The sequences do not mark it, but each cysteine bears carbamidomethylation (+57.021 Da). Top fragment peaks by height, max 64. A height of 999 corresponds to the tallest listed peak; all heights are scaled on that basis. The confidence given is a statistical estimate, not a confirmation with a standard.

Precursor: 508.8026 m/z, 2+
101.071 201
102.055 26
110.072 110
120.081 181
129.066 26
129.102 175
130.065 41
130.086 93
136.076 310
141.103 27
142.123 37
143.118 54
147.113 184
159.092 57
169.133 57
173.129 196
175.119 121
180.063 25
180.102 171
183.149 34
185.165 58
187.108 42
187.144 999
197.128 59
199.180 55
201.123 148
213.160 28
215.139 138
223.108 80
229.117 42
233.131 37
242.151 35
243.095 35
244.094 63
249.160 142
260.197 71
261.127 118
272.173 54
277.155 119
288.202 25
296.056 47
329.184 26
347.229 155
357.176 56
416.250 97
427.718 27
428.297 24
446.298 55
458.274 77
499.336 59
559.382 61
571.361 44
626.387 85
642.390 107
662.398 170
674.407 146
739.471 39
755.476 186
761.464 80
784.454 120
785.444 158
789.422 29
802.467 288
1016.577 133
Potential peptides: {"TLQDLVSLK": "99%"}
Modifications: none | Matched intensity: 45% | Protein: Translocation protein SEC63 homolog (sec63, Q6DGY6) | Residues: 405-413 | Taxon: Danio rerio
Fragment matches: 101.071: Imm-Q; 129.102: y1-18; 130.086: y1-17; 147.113: y1; 187.144: a2; 197.128: b2-18; 215.139: b2; 260.197: y2; 347.229: y3; 357.176: int LQD; 446.298: y4; 458.274: y8(2+); 559.382: y5; 674.407: y6; 784.454: y7-18; 785.444: y7-17; 802.467: y7

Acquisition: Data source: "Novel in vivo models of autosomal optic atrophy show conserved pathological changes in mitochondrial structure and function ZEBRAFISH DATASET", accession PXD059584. Species: Danio rerio. Sample details: material: larval heads. Digest: trypsin. The peptides were measured on Q Exactive. Fragment m/z values are singly charged equivalents where a charge could be assigned, and as recorded otherwise.